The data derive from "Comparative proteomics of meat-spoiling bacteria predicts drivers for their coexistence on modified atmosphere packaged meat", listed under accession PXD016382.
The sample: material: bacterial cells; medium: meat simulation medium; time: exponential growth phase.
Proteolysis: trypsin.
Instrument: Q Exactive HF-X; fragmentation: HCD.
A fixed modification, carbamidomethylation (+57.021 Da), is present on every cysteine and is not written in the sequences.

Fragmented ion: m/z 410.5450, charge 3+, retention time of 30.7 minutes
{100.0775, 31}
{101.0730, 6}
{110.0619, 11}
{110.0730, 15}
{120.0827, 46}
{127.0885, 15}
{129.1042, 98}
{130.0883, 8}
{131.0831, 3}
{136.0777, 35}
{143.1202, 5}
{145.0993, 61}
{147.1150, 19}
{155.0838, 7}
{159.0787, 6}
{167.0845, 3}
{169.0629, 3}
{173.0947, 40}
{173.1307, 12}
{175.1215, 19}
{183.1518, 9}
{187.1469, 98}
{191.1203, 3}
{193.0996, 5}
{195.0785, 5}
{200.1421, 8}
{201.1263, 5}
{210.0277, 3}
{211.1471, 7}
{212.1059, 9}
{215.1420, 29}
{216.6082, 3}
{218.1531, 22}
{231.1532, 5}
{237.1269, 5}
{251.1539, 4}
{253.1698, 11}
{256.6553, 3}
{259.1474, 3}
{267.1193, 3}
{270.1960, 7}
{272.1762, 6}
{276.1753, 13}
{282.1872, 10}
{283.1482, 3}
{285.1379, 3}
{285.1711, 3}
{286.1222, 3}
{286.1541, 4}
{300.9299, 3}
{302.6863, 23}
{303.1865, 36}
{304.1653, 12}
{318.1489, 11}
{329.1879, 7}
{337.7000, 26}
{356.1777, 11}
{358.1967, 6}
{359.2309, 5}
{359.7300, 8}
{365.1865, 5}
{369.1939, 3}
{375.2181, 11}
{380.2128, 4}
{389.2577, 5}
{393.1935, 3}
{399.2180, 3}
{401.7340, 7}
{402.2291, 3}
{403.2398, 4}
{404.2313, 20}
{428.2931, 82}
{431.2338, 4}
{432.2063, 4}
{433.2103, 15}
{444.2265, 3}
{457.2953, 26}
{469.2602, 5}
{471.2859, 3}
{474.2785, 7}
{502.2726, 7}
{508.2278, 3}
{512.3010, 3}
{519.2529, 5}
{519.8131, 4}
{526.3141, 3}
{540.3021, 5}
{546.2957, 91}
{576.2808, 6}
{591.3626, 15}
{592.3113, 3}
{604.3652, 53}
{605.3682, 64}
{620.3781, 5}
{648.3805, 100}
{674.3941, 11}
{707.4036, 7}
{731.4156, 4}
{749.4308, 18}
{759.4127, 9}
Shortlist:
#1 AFHLANGDTQR: fairly high
PTMs: none
Molecular formula: C52H80N18O17
Theoretical neutral mass: 1228.5949 Da
Precursor error: +14.8 ppm
Share of listed intensity explained: 12%
Bond coverage: 8 of 10
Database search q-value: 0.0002
Protein match: Probable glycine dehydrogenase (decarboxylating) subunit 2 (gcvPB, A0A2X0QD22)
Protein's organism: Brochothrix thermosphacta
Neutral mass: 1228.613 Da
Order not shown by the fragments: A1-H3
Ion assignments:
y1+: 175.1215
y2+: 303.1865
y3+: 404.2313
y4+: 519.2529
y5+: 576.2808
b3+: 356.1777
b4+: 469.2602
b5+: 540.3021
y2-H2O+: 285.1711
y2-NH3+: 286.1541
a2+: 191.1203
Imm-Q: 101.0730
Imm-H: 110.0730
Imm-F: 120.0827